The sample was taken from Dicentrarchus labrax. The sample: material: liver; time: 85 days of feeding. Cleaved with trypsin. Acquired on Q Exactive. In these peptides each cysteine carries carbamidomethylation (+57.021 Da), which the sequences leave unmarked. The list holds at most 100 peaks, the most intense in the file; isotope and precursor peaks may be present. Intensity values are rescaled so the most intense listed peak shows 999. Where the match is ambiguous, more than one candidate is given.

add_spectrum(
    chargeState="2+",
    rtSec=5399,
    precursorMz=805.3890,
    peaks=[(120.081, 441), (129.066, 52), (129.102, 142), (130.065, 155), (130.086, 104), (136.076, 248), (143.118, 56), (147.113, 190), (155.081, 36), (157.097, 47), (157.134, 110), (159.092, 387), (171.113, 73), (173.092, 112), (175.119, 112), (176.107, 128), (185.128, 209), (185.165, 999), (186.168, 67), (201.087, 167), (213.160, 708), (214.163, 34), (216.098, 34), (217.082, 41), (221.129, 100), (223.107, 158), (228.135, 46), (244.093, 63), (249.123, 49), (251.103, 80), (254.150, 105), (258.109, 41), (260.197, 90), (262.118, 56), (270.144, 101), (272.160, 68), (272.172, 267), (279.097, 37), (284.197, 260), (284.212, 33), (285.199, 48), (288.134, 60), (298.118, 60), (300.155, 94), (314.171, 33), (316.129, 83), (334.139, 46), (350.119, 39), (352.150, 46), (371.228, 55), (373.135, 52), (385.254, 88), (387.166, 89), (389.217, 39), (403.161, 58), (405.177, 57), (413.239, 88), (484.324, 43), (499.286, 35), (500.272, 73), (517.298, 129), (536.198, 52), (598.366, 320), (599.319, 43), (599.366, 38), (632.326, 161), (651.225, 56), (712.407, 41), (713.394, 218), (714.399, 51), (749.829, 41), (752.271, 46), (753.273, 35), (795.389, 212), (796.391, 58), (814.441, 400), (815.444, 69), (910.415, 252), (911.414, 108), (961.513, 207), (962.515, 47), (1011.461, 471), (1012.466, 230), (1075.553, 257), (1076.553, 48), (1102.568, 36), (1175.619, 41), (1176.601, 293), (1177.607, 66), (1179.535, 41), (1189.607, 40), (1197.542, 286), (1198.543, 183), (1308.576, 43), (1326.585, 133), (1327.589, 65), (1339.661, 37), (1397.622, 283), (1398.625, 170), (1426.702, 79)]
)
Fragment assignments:
| m/z | ion |
|---|---|
| 129.10 | y1-H2O |
| 130.09 | y1-NH3 |
| 136.08 | imm Y |
| 143.12 | int. VA-CO |
| 147.11 | y1 |
| 159.09 | imm W |
| 171.11 | int. VA |
| 173.09 | int. AE-CO |
| 185.17 | a2 |
| 186.17 | a2 M+1 |
| 201.09 | int. AE |
| 213.16 | b2 |
| 214.16 | b2 M+1 |
| 216.10 | int. DQ-CO |
| 217.08 | int. TD |
| 244.09 | int. DQ |
| 251.10 | int. DY-CO |
| 258.11 | int. QE |
| 260.20 | y2 |
| 279.10 | int. DY |
| 284.20 | b3 |
| 285.20 | b3 M+1 |
| 288.13 | int. WT |
| 298.12 | int. EW-H2O |
| 300.16 | int. VAE |
| 316.13 | int. EW |
| 371.23 | y3-H2O |
| 373.14 | int. DQE |
| 387.17 | int. AEW |
| 403.16 | int. WTD |
| 413.24 | b4 |
| 499.29 | y4-H2O |
| 500.27 | y4-NH3 |
| 517.30 | y4 |
| 536.20 | int. YDQE |
| 599.32 | b5 |
| 632.33 | y5 |
| 795.39 | y6 |
| 796.39 | y6 M+1 |
| 910.42 | y7 |
| 911.41 | y7 M+1 |
| 1011.46 | y8 |
| 1179.54 | y9-H2O |
| 1197.54 | y9 |
| 1198.54 | y9 M+1 |
| 1308.58 | y10-H2O |
| 1326.59 | y10 |
| 1327.59 | y10 M+1 |
| 1397.62 | y11 |
| 1398.63 | y11 M+1 |
Best candidate: IVAEWTDYDQEIK
ID confidence: 99%
Modified residues: none; Molecular formula: C73H108N16O25; Calculated mass: 1608.7672 Da; Intensity explained: 58%; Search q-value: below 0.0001; Protein's organism: Dicentrarchus labrax; Observed mass: 1608.763 Da; Order not shown by the fragments: I1-V2, Q10-E11
Probable second peptide in the scan: IASYTNFTNNVLPR, charge 2, m/z 805.42; its peaks: y1 175.12, b2 185.13, b3 272.16, y2 272.17, y3 385.25, y4 484.32, y5 598.37, y6 712.41, b9 1012.47, y10 1175.62